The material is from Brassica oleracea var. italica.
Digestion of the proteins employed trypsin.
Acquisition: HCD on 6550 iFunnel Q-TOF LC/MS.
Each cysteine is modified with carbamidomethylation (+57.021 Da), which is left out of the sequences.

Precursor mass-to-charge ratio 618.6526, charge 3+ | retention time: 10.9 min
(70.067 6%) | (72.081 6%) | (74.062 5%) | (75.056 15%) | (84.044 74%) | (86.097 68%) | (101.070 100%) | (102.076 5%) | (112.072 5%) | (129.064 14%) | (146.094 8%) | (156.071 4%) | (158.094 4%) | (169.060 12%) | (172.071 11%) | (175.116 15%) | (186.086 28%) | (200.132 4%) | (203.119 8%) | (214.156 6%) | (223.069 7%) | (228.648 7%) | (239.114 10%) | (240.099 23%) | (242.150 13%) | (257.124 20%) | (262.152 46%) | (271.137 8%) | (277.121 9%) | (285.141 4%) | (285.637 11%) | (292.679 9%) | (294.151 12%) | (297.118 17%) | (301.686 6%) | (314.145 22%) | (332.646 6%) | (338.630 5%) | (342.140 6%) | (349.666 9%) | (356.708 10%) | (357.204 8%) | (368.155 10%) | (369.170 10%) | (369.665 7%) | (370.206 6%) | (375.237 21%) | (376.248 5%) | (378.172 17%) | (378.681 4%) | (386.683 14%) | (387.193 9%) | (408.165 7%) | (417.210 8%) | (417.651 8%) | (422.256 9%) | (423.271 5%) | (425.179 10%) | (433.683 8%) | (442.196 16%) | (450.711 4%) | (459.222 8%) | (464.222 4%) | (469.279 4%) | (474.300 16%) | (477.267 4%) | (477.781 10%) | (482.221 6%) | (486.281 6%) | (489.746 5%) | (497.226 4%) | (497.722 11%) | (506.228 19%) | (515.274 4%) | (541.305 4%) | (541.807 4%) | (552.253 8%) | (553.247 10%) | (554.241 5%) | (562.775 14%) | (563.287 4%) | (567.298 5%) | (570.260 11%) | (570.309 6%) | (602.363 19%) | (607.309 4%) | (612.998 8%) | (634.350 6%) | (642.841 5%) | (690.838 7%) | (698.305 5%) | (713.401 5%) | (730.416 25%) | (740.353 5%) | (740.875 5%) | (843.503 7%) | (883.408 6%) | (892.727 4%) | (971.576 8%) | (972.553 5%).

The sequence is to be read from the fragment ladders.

Converting the precursor at m/z 618.6526 (3+) to neutral mass gives 1852.936 Da.

y ladder, starting at 19.018 for water plus a proton, read from the C-terminus:
y1 175.116: +156.098 = R
y2 262.152: +87.036 = S
y3 375.237: +113.085 = L/I
y4 474.300: +99.063 = V
y5 602.363: +128.063 = Q
y6 730.416: +128.053 = Q
y7 843.503: +113.087 = L/I
y8 971.576: +128.073 = Q
Subtracting the last y ion from MH+: 882.37 = unidentified residues

b series | from N-terminus | start H+ (1.007):
b2 257.124: +256.117 = possibly Q + Q
b4 442.196: +185.072 = a gap that fits A + N, or G + Q (order open)
b5 570.260: +128.064 = Q
b 883.408: +313.148 = unidentified residues

So far the sequence reads [256.117][185.072]Q[313.148]QLQQVLSR, with masses in place of the unread parts. Each L may be isoleucine.

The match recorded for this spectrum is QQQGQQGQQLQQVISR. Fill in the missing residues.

- QQ: calculated 256.117, observed 256.117
- QG: calculated 185.080, observed 185.072
- QGQ: calculated 313.139, observed 313.148
Calculated mass 1852.950 Da; observed 1852.936 Da.

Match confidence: 0.99
Ions assigned: 101.07 (a1) | 84.04 (Imm-Q-17) | 86.10 (Imm-L/I) | 262.15 (y2) | 186.09 (int(QG)) | 730.42 (y6) | 240.10 (b2-17) | 314.15 (int(QQG)) | 375.24 (y3) | 257.12 (b2) | 602.36 (y5) | 442.20 (b4) | 474.30 (y4) | 175.12 (y1) | 242.15 (int(QL)) | 570.26 (b5) | 368.16 (b3-17) | 425.18 (b4-17) | 239.11 (b2-18) | 553.25 (b5-17) | 356.71 (y6-18^2) | 477.78 (y8-17^2) | 292.68 (y5-18^2) | 422.26 (y7^2) | 971.58 (y8) | 357.20 (y6-17^2) | 552.25 (b5-18) | 843.50 (y7) | 228.65 (y4-18^2) | 883.41 (b8) | 72.08 (Imm-V) | 301.69 (y5^2) | 486.28 (y8^2) | 570.31 (y10-17^2) | 214.16 (int(QL-28)) | 634.35 (y11-17^2) | 370.21 (int(QQL)) | 713.40 (y6-17) | 469.28 (int(LQQV)) | 541.81 (y9-17^2) | 158.09 (y1-17) | 541.31 (y9-18^2)